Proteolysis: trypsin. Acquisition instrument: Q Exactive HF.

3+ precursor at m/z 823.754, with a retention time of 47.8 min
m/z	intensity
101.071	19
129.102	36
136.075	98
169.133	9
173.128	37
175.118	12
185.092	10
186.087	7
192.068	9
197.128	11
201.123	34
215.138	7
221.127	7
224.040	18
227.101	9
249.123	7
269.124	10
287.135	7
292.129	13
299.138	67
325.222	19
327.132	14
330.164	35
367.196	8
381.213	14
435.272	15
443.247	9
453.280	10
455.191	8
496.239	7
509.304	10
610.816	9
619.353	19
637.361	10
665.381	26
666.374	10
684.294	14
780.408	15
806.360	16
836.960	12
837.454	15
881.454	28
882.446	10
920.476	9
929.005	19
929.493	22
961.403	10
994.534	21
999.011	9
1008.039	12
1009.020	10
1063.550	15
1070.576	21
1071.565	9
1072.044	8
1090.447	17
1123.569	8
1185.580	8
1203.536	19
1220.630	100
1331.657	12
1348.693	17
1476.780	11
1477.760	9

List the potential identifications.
{"YYQGTPSPVKQPELTDMVIFR": "99%"}

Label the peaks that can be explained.
101.071 Imm-Q | 136.075 Imm-Y | 169.133 int PV-CO | 175.118 y1 | 185.092 int PS | 186.087 int QG | 197.128 int PV | 215.138 int LT | 227.101 int PE | 269.124 int QGT-H2O | 287.135 int QGT | 292.129 int YQ | 299.138 a2 | 325.222 int PVK | 327.132 b2 | 330.164 int LTD | 381.213 int PSPV | 435.272 y3 | 453.280 int PVKQ | 455.191 b3 | 509.304 int PSPVK | 610.816 y10 2+ | 637.361 int PSPVKQ | 665.381 y5 | 780.408 y6 | 836.960 y14 2+ | 837.454 y14 2+ M+1 | 881.454 y7 | 920.476 y16-NH3 2+ | 929.005 y16 2+ | 994.534 y8 | 999.011 y18-H2O 2+ | 1008.039 y18 2+ | 1063.550 y19-NH3 2+ | 1072.044 y19 2+ | 1123.569 y9 | 1220.630 y10 | 1331.657 y11-NH3 | 1348.693 y11 | 1476.780 y12

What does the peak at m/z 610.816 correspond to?
m/z 610.816 is identified as y10 2+, representing the last 10 residues (PELTDMVIFR), charge 2+.

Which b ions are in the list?
b2 and b3.

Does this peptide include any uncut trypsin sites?
1, located after K10.